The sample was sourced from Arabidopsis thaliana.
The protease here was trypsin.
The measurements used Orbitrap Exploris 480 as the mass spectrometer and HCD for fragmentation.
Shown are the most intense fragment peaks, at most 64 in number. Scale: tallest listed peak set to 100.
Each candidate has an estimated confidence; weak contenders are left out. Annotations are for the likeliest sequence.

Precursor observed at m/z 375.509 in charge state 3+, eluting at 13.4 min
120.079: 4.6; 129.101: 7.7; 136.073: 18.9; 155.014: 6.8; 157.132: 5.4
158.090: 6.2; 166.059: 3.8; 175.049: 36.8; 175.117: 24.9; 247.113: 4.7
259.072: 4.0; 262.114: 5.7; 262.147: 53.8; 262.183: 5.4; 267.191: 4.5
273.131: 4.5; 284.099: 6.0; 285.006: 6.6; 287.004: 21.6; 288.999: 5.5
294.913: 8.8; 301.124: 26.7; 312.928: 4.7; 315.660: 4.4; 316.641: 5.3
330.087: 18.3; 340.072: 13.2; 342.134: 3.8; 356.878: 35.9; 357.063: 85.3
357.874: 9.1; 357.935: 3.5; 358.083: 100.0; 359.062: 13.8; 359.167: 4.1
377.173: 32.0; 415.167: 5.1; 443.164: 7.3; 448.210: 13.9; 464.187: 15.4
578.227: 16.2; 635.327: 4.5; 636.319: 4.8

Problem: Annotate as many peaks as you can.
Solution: 175.117 is y(1), 262.147 is y(2), 377.173 is y(3), 448.210 is y(4), 301.124 is b(2), 464.187 is b(3), 578.227 is b(4), 158.090 is y(1)-NH3, 359.167 is y(3)-H2O, 273.131 is a(2), 415.167 is int(HYN), 136.073 is imm(Y)

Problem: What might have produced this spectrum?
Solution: YHYNVADSR - confident